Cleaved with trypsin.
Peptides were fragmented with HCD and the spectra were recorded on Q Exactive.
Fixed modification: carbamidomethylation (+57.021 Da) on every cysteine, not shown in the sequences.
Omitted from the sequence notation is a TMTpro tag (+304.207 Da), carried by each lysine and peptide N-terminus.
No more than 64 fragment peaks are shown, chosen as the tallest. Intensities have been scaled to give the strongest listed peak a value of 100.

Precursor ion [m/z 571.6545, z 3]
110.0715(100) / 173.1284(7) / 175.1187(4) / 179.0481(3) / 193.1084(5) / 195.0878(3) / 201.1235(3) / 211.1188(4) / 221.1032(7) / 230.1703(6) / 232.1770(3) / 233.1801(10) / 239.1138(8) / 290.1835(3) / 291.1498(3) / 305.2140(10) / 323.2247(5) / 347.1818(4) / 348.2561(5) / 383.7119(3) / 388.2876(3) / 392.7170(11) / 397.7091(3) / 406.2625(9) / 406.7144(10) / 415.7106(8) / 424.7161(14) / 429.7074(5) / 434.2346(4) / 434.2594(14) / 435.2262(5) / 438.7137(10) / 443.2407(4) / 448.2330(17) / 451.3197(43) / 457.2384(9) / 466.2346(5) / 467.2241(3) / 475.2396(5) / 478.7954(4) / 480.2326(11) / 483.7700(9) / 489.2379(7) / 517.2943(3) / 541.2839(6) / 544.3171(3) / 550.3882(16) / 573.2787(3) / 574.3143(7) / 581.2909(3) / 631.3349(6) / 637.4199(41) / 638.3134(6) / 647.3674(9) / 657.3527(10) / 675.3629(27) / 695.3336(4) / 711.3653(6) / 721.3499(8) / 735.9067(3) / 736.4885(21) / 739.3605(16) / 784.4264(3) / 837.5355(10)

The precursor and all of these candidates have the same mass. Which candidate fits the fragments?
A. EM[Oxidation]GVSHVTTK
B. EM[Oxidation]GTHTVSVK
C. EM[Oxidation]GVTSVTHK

B
Compare the matched b and y ions: 4 for A, 11 for B and 4 for C.

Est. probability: 0.99
Labelled peaks: immonium H 110.07; int TV-CO 173.13; int TV 201.12; int TH-CO 211.12; int TH-H2O 221.10; int TH 239.11; intact tag 305.21; a(1) 406.26; b(5)-H2O^2 429.71; b(1) 434.26; b(5)^2 438.71; y(1) 451.32; y(6)-H2O^2 478.80; b(6)-H2O^2 480.23; b(6)^2 489.24; b(2)-CH4SO 517.29; y(2) 550.39; b(8)-H2O^2 573.28; b(3)-CH4SO 574.31; b(2) 581.29; y(3) 637.42; b(3) 638.31; b(4)-CH4SO 675.36; a(4) 711.37; b(4)-H2O 721.35; y(4) 736.49; b(4) 739.36; y(5) 837.54